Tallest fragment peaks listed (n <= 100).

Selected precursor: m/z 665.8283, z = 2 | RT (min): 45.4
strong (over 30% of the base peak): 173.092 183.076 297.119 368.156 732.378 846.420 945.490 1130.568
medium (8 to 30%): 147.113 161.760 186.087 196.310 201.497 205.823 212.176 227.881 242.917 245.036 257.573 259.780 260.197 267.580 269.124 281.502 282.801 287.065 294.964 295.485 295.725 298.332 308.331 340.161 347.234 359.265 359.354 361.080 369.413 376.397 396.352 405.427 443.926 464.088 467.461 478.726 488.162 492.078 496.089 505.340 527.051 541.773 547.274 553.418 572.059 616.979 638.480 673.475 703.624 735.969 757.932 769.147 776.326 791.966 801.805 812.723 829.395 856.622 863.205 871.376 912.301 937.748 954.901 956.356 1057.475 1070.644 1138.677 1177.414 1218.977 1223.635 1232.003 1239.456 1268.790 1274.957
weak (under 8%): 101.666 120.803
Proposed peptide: EAGGAVNDEEVIK (99%)
Modified residues: none | Chemical formula: C55H91N15O23 | Theoretical neutral mass: 1329.6412 Da | Mass error: +0.6 ppm | Intensity explained: 34% | Cleavages seen: 7 of 12 | Taxon: Chlamydomonas reinhardtii | Measured neutral mass: 1329.642 Da
Fragment matches: 147.113 y1, 173.092 a2, 183.076 b2-H2O, 186.087 int. AGG, 260.197 y2, 297.119 b4-H2O, 359.265 y3, 368.156 b5-H2O, 488.162 int. NDEE, 732.378 y6, 829.395 y7-NH3, 846.420 y7, 945.490 y8, 1130.568 y11

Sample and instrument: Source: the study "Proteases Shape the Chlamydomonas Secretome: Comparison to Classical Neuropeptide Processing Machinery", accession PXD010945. The sample is from Chlamydomonas reinhardtii. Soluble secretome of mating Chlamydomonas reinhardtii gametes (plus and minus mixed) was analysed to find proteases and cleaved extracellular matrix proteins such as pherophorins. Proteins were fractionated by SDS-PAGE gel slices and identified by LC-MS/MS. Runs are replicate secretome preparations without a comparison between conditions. Recorded for this sample: material: soluble secretome of mating gametes; extract: SDS-PAGE gel slice, tryptic digest. Cleaved with trypsin. Acquisition instrument: Orbitrap Fusion.